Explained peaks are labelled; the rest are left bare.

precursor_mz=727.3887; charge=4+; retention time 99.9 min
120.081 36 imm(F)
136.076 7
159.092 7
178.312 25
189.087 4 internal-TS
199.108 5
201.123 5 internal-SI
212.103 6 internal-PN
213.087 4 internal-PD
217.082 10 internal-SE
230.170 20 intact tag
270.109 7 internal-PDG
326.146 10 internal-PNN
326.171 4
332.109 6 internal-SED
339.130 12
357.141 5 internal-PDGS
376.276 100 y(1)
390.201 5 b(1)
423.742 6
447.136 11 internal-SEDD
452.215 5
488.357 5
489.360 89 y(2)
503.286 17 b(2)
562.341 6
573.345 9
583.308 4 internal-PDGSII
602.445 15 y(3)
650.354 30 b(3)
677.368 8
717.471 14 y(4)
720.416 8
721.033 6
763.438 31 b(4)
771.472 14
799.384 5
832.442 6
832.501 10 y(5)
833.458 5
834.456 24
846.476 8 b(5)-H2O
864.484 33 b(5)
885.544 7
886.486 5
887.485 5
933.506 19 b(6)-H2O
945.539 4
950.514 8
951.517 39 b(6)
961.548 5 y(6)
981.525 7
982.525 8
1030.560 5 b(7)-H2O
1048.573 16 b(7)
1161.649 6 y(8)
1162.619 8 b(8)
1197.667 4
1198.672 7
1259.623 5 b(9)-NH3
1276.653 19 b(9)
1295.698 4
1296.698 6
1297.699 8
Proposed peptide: [+229.1629]-C[+57.0215]IFLTSPNNPDGSIISEDDLLK[+229.1629]
Estimated probability: 0.99
Mods: a TMT 6/10/11-plex tag on the N-terminus, carbamidomethylation on C1 and a TMT 6/10/11-plex tag on K22 | Chemical formula: C122[13C]8H210N28[15N]2O42S | Explained intensity: 72% | Bond coverage: 16 of 21 | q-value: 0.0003

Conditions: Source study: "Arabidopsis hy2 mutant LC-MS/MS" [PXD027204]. The sample was sourced from Arabidopsis thaliana. Sample conditions: strain: Col-4; material: seedlings; genotype: wild type; medium: half-strength Murashige and Skoog, 1% sucrose, agar; fraction: 5. Proteins were digested with trypsin. For these measurements the instrument was Orbitrap Fusion Lumos and fragmentation was done by HCD.